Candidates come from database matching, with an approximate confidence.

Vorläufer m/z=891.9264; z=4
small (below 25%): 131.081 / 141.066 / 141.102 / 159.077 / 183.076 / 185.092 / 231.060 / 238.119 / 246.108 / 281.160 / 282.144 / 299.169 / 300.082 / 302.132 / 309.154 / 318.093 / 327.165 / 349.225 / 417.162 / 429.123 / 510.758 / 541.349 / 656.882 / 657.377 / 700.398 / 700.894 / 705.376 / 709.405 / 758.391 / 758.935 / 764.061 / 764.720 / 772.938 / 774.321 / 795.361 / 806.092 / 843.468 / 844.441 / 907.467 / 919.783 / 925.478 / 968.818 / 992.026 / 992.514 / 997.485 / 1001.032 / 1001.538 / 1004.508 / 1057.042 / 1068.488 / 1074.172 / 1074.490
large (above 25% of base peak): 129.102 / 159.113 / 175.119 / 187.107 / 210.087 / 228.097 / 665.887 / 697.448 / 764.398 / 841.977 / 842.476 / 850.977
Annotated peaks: 175.119 [y1 +R] | 541.349 [y4 +PIR] | 697.448 [y6 +GV] | 349.225 [y6 2+] | 665.887 [y12 2+] | 709.405 [y13 2+ +S] | 758.935 [y14 2+ +V] | 850.977 [y16 2+ +PS] | 1001.032 [y19 2+ +GNE] | 806.092 [y23 3+] | 844.441 [y24 3+ +D] | 925.478 [y27 3+ +GAD] | 997.485 [y29 3+ +SE] | 1074.172 [y31 3+ +DD] | 159.077 [b2 +GT] | 246.108 [b3 +S] | 656.882 [y12-H2O 2+] | 657.377 [y12-NH3 2+] | 700.398 [y13-H2O 2+] | 700.894 [y13-NH3 2+] | 841.977 [y16-H2O 2+] | 842.476 [y16-NH3 2+] | 992.026 [y19-H2O 2+] | 992.514 [y19-NH3 2+] | 1057.042 [y20-NH3 2+] | 141.066 [b2-H2O] | 228.097 [b3-H2O] | 327.165 [b4-H2O] | 131.081 [a2] | 159.113 [int SV-CO] | 185.092 [int PS] | 187.107 [int SV] | 231.060 [int DD] | 282.144 [int SPP] | 300.082 [int DDS-H2O] | 302.132 [int SVD] | 318.093 [int DDS] | 417.162 [int SVDD] | 1001.538 [y19 2+ isotope]
Rank 1: GTSVDDSEGADDSAKEGNEPSVSPPPARDGVPIRR (probable)
Precursor mass error: +1.1 ppm
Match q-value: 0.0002
Neutral mass: 3563.676 Da
Order taken from the database: G1-T2, S7-E8, G9-D11, S13-E16, G17-E19, P20-S21, P24-D29, G30-V31, P32-R34

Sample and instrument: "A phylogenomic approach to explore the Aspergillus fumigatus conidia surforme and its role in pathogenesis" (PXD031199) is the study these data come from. Recorded for this sample: material: conidial surface peptides (trypsin shaving); medium: potato dextrose agar. The proteins underwent trypsin digestion. Measurements were performed with Q Exactive HF as the instrument.